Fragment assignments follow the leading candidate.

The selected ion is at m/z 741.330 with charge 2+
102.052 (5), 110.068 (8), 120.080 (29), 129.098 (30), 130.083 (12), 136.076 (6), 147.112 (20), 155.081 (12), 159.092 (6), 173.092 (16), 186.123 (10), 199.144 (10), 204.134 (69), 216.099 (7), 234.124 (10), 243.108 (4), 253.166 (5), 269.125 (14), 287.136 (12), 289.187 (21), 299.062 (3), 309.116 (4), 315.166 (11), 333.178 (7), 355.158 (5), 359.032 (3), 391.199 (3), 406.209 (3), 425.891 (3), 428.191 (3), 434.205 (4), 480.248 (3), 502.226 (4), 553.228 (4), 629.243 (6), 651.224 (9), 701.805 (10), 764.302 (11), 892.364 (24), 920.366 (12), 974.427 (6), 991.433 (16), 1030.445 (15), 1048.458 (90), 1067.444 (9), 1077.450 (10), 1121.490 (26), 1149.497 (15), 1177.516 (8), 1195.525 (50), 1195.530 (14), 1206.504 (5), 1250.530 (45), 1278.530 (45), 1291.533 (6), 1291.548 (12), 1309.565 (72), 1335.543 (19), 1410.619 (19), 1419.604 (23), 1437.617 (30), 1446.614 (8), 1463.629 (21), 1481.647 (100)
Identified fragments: 1481.65 is precursor, 1048.46 is y(9), 1309.57 is y(11), 204.13 is y(2), 1195.53 is y(10), 1278.53 is b(11), 1250.53 is a(11), 120.08 is F immonium, 892.36 is y(7), 147.11 is y(1), 1410.62 is y(12), 1335.54 is b(12), 991.43 is y(8), 173.09 is b(2), 1030.45 is y(9)-H2O, 269.13 is b(3)-H2O, 287.14 is b(3), 155.08 is b(2)-H2O, 1291.55 is y(11)-H2O, 764.30 is y(6), 186.12 is y(2)-H2O, 651.22 is y(5), 1177.52 is y(10)-H2O, 216.10 is int(TN), 355.16 is y(3), 502.23 is y(4), 434.21 is b(4), 406.21 is a(4)
ID: ATNFGVQLC[Methylthio]FEGK with a sodium ion in place of a proton (+21.982 Da); the site is not settled (prob. 90%)
Observed mass: 1480.645 Da

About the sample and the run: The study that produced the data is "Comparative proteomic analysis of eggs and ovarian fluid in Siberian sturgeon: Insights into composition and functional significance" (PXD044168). The sample material stems from Acipenser baerii. Digestion protease: trypsin. Instrument for these spectra: Orbitrap Exploris 480.